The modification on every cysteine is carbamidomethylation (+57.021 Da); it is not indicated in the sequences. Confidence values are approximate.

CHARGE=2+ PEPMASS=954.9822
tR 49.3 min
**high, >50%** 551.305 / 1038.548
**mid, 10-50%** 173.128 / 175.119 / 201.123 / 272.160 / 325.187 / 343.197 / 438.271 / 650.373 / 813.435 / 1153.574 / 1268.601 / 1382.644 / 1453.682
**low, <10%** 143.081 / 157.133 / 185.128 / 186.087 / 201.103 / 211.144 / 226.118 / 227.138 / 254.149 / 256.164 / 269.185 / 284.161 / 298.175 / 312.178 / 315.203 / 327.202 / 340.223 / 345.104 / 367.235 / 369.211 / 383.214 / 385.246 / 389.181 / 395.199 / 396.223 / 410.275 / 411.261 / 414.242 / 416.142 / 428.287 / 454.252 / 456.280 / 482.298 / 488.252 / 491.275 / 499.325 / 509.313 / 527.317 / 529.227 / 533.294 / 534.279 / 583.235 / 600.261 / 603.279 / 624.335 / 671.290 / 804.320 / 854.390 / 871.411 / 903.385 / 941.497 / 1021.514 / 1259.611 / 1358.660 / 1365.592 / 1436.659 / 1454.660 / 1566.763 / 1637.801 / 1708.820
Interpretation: SLAALANDDPQYVPAAHR
Match probability: 99%
Could also be: none close
Modifications: none
Elemental formula: C83H129N25O27
Monoisotopic mass: 1907.9490 Da
Explained intensity: 91%
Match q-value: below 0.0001
Residues the ladder does not order: S1-L2
Labelled peaks: 1038.55 is y9, 551.31 is y5, 272.16 is b3, 343.20 is b4, 1453.68 is y13, 1382.64 is y12, 201.12 is b2, 650.37 is y6, 175.12 is y1, 325.19 is b4-18, 1153.57 is y10, 173.13 is a2, 1268.60 is y11, 813.44 is y7, 438.27 is b5-18, 456.28 is b5, 1566.76 is y14, 312.18 is y2, 256.16 is int. LAA, 383.21 is y3, 534.28 is y5-17, 226.12 is int. PQ, 185.13 is int. LA, 428.29 is a5, 509.31 is b6-18, 254.15 is b3-18, 527.32 is b6, 389.18 is int. PQY, 1436.66 is y13-17, 315.20 is a4, 941.50 is y8, 327.20 is int. AALA, 871.41 is b9, 1021.51 is y9-17, 454.25 is y4, 488.25 is int. PQYV, 416.14 is int. ANDD, 1637.80 is y15, 499.33 is a6, 624.34 is b7-17, 143.08 is int. AA, 157.13 is int. LA-28, 345.10 is int. NDD, 1358.66 is b13, 186.09 is int. AN, 854.39 is b9-17

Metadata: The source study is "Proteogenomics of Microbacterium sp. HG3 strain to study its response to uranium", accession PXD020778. Organism of origin: Microbacterium sp. Recorded for this sample: strain: HG3. Peptides were generated by digestion with trypsin. Note that the instrument was Q Exactive HF.